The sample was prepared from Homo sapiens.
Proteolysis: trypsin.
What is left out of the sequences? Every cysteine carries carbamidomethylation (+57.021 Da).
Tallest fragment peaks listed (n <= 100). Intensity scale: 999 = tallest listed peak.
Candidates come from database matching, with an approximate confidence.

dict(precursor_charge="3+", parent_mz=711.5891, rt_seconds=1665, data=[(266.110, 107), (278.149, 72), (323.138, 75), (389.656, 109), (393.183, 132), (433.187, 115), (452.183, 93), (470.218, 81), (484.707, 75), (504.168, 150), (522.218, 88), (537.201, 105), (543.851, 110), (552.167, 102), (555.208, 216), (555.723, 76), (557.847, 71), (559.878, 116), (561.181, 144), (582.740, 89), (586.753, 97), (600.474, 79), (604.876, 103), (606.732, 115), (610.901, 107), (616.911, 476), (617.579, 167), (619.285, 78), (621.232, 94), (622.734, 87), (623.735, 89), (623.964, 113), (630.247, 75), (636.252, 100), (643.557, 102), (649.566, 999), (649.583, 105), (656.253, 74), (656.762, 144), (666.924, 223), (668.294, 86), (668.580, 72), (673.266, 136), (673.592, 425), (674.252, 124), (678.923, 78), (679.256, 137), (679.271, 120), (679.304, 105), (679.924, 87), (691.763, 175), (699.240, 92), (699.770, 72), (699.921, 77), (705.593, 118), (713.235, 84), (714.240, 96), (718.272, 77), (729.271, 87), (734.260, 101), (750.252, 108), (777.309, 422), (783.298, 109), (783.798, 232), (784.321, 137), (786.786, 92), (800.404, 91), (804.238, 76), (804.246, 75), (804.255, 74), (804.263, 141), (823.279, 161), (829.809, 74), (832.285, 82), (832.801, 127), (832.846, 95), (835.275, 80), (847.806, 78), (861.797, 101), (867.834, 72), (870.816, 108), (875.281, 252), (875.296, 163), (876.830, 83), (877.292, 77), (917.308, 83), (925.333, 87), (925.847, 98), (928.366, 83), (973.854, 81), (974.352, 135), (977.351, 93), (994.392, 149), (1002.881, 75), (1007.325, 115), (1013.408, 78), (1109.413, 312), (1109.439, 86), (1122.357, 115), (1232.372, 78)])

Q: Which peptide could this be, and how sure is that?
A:
  EGPGEEHFEDMAS[+79.9663]DEDMK (prob. 99%)

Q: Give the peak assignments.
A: 278.149 y(2); 393.183 y(3); 522.218 y(4); 804.246 y(6); 875.281 y(7); 561.181 y(9)(2+); 699.240 y(11)(2+); 832.285 y(13)(2+); 925.333 y(15)(2+); 973.854 y(16)(2+); 649.566 y(16)(3+); 777.309 y(7)-98; 552.167 y(9)-18(2+); 1232.372 y(10)-18; 783.298 y(13)-98(2+); 823.279 y(13)-18(2+); 847.806 y(14)-98(2+); 266.110 b(3)-18; 323.138 b(4)-18; 452.183 b(5)-18; 718.272 b(7)-18; 994.392 b(9)-18; 1109.413 b(10)-18; 555.208 b(10)-18(2+); 656.253 b(12)-18(2+); 699.770 b(13)-98(2+); 861.797 b(15)-18(2+); 678.923 precursor-98(3+); 705.593 precursor-18(3+); 679.256 precursor-98(3+) 13C; 974.352 y(16)(2+) 13C